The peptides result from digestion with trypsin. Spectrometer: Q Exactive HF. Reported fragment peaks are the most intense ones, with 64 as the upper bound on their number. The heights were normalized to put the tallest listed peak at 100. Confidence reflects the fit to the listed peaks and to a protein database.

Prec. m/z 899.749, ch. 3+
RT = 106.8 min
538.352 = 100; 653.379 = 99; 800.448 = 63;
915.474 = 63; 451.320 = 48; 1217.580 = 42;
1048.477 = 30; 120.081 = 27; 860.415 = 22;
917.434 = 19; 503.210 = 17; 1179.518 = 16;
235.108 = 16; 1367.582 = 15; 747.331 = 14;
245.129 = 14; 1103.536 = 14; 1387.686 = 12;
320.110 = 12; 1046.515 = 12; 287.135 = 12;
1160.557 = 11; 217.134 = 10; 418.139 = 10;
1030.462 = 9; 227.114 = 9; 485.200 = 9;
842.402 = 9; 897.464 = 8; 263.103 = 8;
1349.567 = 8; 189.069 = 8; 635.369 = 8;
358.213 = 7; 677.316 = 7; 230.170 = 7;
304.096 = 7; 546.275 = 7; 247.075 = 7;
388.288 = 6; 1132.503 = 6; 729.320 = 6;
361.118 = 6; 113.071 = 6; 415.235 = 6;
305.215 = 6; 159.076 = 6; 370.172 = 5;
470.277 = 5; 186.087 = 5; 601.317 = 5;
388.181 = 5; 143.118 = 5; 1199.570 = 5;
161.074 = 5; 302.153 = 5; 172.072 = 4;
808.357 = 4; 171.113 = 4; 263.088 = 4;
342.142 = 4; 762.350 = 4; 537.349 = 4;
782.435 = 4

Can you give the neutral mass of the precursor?
2696.225 Da, calculated as (m/z − 1.00728) × 3.

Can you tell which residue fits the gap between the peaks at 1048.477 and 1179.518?
Subtraction gives 131.041, which matches the residue mass of methionine (M) (131.040).

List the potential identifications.
TGQTDPFLGMMMGLGGGMDFDSK[TMTpro] (99%)

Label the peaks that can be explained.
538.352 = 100 y2+; 653.379 = 99 y3+; 800.448 = 63 y4+;
915.474 = 63 y5+; 451.320 = 48 y1+; 1217.580 = 42 y9+;
1048.477 = 30 b10+; 120.081 = 27 F immonium; 860.415 = 22 b8+;
917.434 = 19 b9+; 503.210 = 17 b5+; 1179.518 = 16 b11+;
235.108 = 16 internal DF-CO; 1367.582 = 15 b13+; 747.331 = 14 b7+;
245.129 = 14 internal PF; 1103.536 = 14 y7+; 1387.686 = 12 y11+;
320.110 = 12 internal GMM; 1046.515 = 12 y6+; 287.135 = 12 b3+;
1160.557 = 11 y8+; 217.134 = 10 internal PF-CO; 418.139 = 10 ?;
1030.462 = 9 b10-H2O+; 227.114 = 9 ?; 485.200 = 9 b5-H2O+;
842.402 = 9 b8-H2O+; 897.464 = 8 y5-H2O+; 263.103 = 8 internal DF;
1349.567 = 8 b13-H2O+; 189.069 = 8 internal GM; 635.369 = 8 y3-H2O+;
358.213 = 7 internal PFL; 677.316 = 7 internal PFLGMM; 230.170 = 7 ?;
304.096 = 7 internal GMD; 546.275 = 7 internal PFLGM; 247.075 = 7 internal MD;
388.288 = 6 ?; 1132.503 = 6 ?; 729.320 = 6 b7-H2O+;
361.118 = 6 internal GGMD; 113.071 = 6 ?; 415.235 = 6 internal PFLG;
305.215 = 6 whole tag; 159.076 = 6 b2+; 370.172 = 5 b4-H2O+;
470.277 = 5 ?; 186.087 = 5 internal GQ; 601.317 = 5 ?;
388.181 = 5 b4+; 143.118 = 5 internal LG-CO; 1199.570 = 5 y9-H2O+;
161.074 = 5 internal GM-CO; 302.153 = 5 internal LGM; 172.072 = 4 internal GGG;
808.357 = 4 ?; 171.113 = 4 internal LG; 263.088 = 4 internal MM;
342.142 = 4 ?; 762.350 = 4 ?; 537.349 = 4 ?;
782.435 = 4 y4-H2O+